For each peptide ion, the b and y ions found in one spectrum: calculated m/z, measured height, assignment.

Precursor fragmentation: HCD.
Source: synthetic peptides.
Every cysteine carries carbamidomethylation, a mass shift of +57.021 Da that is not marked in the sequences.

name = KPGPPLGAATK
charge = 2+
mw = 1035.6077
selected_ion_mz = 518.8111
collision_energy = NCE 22
Peak m/z | Abundance | label
147.113 | 22 | y1+
226.155 | 50 | b2+
248.160 | 12 | y2+
283.176 | 3 | b3+
319.198 | 2 | y3+
377.727 | 14 | y8++
406.237 | 2 | y9++
445.758 | 8 | b10++
447.256 | 3 | y5+
454.764 | 100 | y10++
657.393 | 3 | y7+
718.425 | 6 | b8+
754.446 | 15 | y8+
789.462 | 17 | b9+
811.467 | 64 | y9+
890.509 | 33 | b10+
908.520 | 75 | y10+

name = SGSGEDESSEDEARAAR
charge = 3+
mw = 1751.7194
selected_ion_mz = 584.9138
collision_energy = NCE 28
Peak m/z | Abundance | label
145.061 | 19 | b2+
175.119 | 1 | y1+
232.093 | 11 | b3+
272.669 | 4 | y5++
289.114 | 2 | b4+
317.193 | 1 | y3+
337.191 | 6 | y6++
394.704 | 3 | y7++
418.157 | 5 | b5+
459.225 | 4 | y8++
502.741 | 13 | y9++
533.184 | 2 | b6+
544.331 | 1 | y5+
546.257 | 49 | y10++
610.779 | 38 | y11++
662.226 | 1 | b7+
668.292 | 100 | y12++
673.374 | 1 | y6+
732.813 | 32 | y13++
761.324 | 73 | y14++
804.840 | 39 | y15++
833.351 | 7 | y16++

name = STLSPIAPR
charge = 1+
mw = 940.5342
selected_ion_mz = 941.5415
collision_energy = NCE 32
Peak m/z | Abundance | label
175.119 | 38 | y1+
272.172 | 100 | y2+
389.203 | 100 | b4+
486.256 | 50 | b5+
553.346 | 64 | y5+
599.340 | 56 | b6+
670.377 | 70 | b7+